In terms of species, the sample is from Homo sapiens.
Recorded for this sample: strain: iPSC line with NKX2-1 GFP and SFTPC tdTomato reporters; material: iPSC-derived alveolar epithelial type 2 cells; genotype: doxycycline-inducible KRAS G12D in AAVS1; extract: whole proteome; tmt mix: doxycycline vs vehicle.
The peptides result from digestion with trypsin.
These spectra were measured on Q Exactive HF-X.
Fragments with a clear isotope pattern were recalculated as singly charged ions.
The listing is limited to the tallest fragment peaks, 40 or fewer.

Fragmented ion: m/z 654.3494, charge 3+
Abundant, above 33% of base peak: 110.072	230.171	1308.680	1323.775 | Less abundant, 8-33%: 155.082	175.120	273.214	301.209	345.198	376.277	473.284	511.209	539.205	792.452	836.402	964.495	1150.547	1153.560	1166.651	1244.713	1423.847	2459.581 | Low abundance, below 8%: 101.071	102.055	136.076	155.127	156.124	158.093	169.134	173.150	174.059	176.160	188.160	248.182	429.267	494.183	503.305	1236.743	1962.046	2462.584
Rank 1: [Acetyl]-MNNHVSSK[TMT6plex]PSTMK[TMT6plex]
How sure: 0.99
Not ruled out: nothing close
PTMs: acetylation on the N-terminus, a TMT 6/10/11-plex tag on K8 and a TMT 6/10/11-plex tag on K13 | Formula: C77[13C]8H143N21[15N]2O25S2 | Mass error: -0.6 ppm | Intensity explained: 42% | Protein: Fatty acid CoA ligase Acsl3 (ACSL3, O95573) | Protein's organism: Homo sapiens | Stretches of unproven order: N2-H4, S7-K8, P9-M12
Fragment matches: [(110.07, "H immonium"), (174.06, "b_1"), (230.17, "cleaved tag"), (376.28, "y_1"), (511.21, "a_4"), (539.21, "b_4"), (792.45, "y_5"), (1236.74, "y_7"), (1323.78, "y_8")]